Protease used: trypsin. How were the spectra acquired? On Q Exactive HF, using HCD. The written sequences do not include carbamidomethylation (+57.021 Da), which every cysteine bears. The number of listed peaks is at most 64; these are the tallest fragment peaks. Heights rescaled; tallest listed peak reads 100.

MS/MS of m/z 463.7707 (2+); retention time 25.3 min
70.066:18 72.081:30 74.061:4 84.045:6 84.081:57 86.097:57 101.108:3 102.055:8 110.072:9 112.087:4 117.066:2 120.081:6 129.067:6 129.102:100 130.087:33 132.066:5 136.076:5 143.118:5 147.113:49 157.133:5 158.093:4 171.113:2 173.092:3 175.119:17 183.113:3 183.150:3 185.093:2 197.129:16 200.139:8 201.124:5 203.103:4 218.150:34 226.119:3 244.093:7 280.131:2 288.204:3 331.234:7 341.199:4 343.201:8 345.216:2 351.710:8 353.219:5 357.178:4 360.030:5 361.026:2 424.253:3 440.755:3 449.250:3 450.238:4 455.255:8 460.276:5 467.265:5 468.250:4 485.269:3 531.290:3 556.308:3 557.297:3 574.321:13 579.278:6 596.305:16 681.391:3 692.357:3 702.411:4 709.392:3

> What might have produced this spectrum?
* [-17.0265]-QIKNEIAK - 0.99

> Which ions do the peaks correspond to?
a1 84.045
imm K-NH3 84.081
imm L/I 86.097
imm K 101.108
imm E 102.055
y1-H2O 129.102
y1-NH3 130.087
y1 147.113
a2 197.129
y2-H2O 200.139
y2-NH3 201.124
y2 218.150
NE internal 244.093
y3 331.234
y6-NH3++ 343.201
y6++ 351.710
b3 353.219
NEI internal 357.178
b4-H2O 449.250
b4-NH3 450.238
p-NH3++ 455.255
y4 460.276
b4 467.265
IKNE internal 485.269
y5-H2O 556.308
y5-NH3 557.297
y5 574.321
b5-NH3 579.278
b5 596.305
a6 681.391
b6-NH3 692.357
y6 702.411
b6 709.392

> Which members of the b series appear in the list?
b3, b4, b5 and b6.

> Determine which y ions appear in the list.
y1, y2, y3, y4, y5 and y6.